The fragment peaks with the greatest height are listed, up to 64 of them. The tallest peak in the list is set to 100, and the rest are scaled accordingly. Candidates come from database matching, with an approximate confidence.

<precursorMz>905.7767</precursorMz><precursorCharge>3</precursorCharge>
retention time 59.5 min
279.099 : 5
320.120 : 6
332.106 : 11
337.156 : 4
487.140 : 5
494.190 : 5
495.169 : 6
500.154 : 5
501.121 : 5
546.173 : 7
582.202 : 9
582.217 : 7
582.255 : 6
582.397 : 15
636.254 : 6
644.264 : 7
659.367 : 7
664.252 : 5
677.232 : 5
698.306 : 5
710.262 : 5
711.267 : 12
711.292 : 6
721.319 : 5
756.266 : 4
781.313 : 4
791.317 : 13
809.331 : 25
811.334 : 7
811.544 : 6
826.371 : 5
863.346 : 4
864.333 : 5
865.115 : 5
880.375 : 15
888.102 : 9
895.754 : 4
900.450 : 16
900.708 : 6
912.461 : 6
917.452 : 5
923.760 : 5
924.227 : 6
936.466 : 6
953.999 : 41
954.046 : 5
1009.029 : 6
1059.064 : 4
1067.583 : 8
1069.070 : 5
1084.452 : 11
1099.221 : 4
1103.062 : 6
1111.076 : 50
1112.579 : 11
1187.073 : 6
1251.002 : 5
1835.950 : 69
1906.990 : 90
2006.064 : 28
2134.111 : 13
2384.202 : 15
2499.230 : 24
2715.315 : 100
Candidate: SEDYSQVAGFDAGADDYITKPIKPK
Conf.: 0.90
Mods: none
Formula: C121H183N29O42
Precursor error: +0.3 ppm
Bonds covered: 11 of 24
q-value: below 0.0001
Precursor neutral mass: 2714.308 Da
Assigned peaks: 2715.315 -> p | 1906.990 -> y18 | 1835.950 -> y17 | 1111.076 -> y21++ | 953.999 -> y18++ | 2006.064 -> y19 | 809.331 -> b7 | 2499.230 -> y23 | 2384.202 -> y22 | 582.397 -> y5 | 880.375 -> b8 | 2134.111 -> y20 | 791.317 -> b7-H2O | 332.106 -> b3 | 1084.452 -> b10 | 582.202 -> b5 | 659.367 -> y11++ | 495.169 -> b4 | 811.544 -> y7 | 710.262 -> b6 | 279.099 -> int DY | 494.190 -> int DYSQ | 863.346 -> b8-NH3

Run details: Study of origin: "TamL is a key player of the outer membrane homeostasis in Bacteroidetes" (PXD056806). Origin (species): Flavobacterium johnsoniae. The sample: medium: CYE medium. Protease used: trypsin. Run on timsTOF Pro.